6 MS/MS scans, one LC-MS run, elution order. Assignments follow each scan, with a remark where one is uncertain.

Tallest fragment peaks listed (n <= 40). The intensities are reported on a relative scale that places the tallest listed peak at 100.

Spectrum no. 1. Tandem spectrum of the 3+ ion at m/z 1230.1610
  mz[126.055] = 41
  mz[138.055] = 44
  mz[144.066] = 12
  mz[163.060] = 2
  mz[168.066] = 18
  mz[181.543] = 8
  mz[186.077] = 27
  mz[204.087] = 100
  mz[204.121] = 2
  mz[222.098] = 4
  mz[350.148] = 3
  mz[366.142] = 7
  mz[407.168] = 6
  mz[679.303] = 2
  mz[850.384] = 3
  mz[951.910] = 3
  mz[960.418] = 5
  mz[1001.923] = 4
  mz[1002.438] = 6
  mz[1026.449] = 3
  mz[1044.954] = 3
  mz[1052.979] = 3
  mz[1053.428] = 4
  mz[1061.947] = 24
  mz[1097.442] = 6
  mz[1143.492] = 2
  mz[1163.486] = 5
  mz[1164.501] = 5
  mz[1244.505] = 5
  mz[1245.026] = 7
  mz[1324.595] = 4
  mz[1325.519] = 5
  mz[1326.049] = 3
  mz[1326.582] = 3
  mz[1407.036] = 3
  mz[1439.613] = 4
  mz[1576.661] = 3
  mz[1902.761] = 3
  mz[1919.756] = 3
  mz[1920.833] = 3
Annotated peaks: y8 850.384; y10 +C(cam)S 1097.442; y12 +NI 1324.595; y13 +D 1439.613; y14 +H 1576.661; HexNAc fragment 138.055; HexNAc fragment 144.066; HexNAc-2H2O 168.066; HexNAc-H2O 186.077; HexNAc 204.087; HexHexNAc 366.142; Y0^2 960.418; Y1^2 1061.947; Y2^2 1163.486; Y3^2 1244.505; Y4^2 1325.519
Best hit: GNATHDNIC(cam)SGNSESTQK plus an N-glycan near 1769 Da; its composition is open
Confidence: fairly high, 90%

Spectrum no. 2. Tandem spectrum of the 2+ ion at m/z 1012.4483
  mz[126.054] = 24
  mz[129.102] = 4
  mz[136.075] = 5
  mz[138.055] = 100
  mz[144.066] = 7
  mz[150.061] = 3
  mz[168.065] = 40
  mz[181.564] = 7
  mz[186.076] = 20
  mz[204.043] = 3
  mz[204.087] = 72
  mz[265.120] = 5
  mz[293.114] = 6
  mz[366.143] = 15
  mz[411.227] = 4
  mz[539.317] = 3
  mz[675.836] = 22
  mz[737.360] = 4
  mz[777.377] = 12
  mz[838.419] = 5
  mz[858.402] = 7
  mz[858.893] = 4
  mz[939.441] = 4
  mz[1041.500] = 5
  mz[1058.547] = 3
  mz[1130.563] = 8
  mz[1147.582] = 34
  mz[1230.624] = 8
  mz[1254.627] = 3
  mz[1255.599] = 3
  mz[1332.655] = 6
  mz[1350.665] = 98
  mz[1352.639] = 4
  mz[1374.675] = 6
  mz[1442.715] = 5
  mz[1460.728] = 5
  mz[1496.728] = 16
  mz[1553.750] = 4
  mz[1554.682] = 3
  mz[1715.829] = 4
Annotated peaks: y3 +TYK 411.227; y4 +K 539.317; b2 +YE 293.114; b6 737.360; y1-H2O 129.102; y7-NH3 838.419; a2 265.120; HexNAc fragment 138.055; HexNAc fragment 144.066; HexNAc-2H2O 168.065; HexNAc-H2O 186.076; HexNAc 204.087; HexHexNAc 366.143; Y1^2 675.836; Y2^2 777.377; Y3^2 858.402; Y0 1147.582; Y1 1350.665; Y1+Fuc 1496.728; Y2 1553.750; imm. Y 136.075
Best hit: YETTNKTYK plus an N-glycan near 876 Da; its composition is open
Confidence: fairly high, 90%

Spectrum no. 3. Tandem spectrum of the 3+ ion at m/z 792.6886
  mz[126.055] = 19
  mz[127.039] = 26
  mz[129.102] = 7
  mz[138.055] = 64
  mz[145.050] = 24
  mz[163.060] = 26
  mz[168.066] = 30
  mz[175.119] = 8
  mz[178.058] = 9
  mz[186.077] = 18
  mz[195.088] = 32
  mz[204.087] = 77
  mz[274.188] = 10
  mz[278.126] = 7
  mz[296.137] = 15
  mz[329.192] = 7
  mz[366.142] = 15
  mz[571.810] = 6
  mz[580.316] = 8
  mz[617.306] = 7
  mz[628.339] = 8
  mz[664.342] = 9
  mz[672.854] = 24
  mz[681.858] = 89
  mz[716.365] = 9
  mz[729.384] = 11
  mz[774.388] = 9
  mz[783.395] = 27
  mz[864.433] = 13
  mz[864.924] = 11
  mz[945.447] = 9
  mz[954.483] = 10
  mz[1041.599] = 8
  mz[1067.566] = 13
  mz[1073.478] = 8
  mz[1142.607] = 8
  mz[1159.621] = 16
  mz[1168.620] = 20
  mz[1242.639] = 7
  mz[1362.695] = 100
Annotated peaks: y1 +R 175.119; b2 +GH 195.088; b3 +T 296.137; b3-H2O 278.126; HexNAc fragment 138.055; HexNAc-2H2O 168.066; HexNAc-H2O 186.077; HexNAc 204.087; HexHexNAc 366.142; Y0^2 580.316; Y1^2 681.858; Y2^2 783.395; Y3^2 864.433; Y4^2 945.447; Y0 1159.621; Y1 1362.695
Best hit: GHTLTLN(HexNAc2Hex5)FTR
Confidence: fairly high, 90%
Mods: an N-glycan of composition HexNAc2Hex5 on N7

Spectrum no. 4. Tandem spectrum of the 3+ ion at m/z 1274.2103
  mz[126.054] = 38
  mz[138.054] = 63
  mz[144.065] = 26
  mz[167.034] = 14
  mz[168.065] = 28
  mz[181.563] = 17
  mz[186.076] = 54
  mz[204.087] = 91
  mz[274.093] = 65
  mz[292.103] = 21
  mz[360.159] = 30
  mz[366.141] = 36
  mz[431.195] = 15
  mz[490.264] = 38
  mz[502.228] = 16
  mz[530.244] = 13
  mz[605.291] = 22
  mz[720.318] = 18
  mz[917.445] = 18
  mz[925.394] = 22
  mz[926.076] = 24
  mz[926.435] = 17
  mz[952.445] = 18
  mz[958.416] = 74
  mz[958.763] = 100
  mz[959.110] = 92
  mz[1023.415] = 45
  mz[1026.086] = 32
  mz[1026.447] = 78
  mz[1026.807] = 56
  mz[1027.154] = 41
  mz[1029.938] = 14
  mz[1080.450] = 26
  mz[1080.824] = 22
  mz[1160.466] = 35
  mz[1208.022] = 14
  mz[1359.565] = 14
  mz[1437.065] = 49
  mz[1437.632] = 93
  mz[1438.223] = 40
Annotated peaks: none
Best hit: unidentified

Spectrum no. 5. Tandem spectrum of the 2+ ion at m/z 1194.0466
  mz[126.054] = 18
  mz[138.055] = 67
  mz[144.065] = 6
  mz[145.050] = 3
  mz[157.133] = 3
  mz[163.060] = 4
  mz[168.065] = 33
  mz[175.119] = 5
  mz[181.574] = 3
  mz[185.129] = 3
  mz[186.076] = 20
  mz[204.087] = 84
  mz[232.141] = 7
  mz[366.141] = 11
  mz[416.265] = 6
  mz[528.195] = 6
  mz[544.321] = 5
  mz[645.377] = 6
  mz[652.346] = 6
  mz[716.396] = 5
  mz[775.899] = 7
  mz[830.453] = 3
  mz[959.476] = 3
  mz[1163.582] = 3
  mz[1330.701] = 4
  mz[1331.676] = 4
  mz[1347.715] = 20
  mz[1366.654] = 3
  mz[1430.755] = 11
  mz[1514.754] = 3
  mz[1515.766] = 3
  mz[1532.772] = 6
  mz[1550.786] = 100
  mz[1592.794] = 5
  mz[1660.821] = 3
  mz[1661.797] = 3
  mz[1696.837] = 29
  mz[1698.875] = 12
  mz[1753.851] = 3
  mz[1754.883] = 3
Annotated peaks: y1 +R 175.119; y2 +G 232.141; y4 +AL 416.265; y5 +Q 544.321; y6 +T 645.377; y7 +A 716.396; y8 +N 830.453; y9 +E 959.476; y11 +GF 1163.582; b2 +AL 185.129; a2 157.133; HexNAc fragment 138.055; HexNAc fragment 144.065; HexNAc-2H2O 168.065; HexNAc-H2O 186.076; HexNAc 204.087; HexHexNAc 366.141; Hex2HexNAc 528.195; Y1^2 775.899; Y0 1347.715; Y1 1550.786; Y1+Fuc 1696.837; Y2 1753.851
Best hit: ALGFEN(HexNAc2Hex3Fuc1)ATQALGR with an M+1 precursor
Confidence: fairly high, 90%
Mods: an N-glycan of composition HexNAc2Hex3Fuc1 on N6

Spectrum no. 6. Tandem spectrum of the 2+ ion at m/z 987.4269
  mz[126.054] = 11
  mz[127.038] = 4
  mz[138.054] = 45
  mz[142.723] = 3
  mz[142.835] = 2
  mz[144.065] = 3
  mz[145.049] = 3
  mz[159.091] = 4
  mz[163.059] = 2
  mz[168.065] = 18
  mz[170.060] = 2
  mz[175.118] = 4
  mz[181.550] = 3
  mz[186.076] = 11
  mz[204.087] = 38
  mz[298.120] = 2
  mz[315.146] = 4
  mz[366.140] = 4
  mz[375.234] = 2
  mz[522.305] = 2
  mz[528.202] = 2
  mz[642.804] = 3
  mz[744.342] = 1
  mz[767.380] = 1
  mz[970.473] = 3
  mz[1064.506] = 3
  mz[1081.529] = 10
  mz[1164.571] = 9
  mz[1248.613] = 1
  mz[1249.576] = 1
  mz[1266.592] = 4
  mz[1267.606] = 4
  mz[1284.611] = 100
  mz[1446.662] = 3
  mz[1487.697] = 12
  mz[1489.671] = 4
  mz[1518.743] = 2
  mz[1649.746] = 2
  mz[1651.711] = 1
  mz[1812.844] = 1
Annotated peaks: y1 +R 175.118; y3 +TV 375.234; y4 +F 522.305; y6 +MN 767.380; b2 +WQ 315.146; b2-NH3 298.120; HexNAc fragment 138.054; HexNAc fragment 144.065; HexNAc-2H2O 168.065; HexNAc-H2O 186.076; HexNAc 204.087; HexHexNAc 366.140; Hex2HexNAc 528.202; Y1^2 642.804; Y2^2 744.342; Y0 1081.529; Y1 1284.611; Y2 1487.697; Y3 1649.746; imm. W 159.091
Best hit: WQMN(HexNAc2Hex3)FTVR
Confidence: fairly high, 90%
Mods: an N-glycan of composition HexNAc2Hex3 on N4

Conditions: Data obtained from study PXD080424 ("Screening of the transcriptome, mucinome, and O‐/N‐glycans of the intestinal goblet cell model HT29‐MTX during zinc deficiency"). The material is from Homo sapiens. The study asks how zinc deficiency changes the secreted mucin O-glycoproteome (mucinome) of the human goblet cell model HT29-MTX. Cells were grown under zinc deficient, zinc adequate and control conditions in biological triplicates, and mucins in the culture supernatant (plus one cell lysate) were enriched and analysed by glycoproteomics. enzyme=trypsin. Instrument: Orbitrap Eclipse, HCD.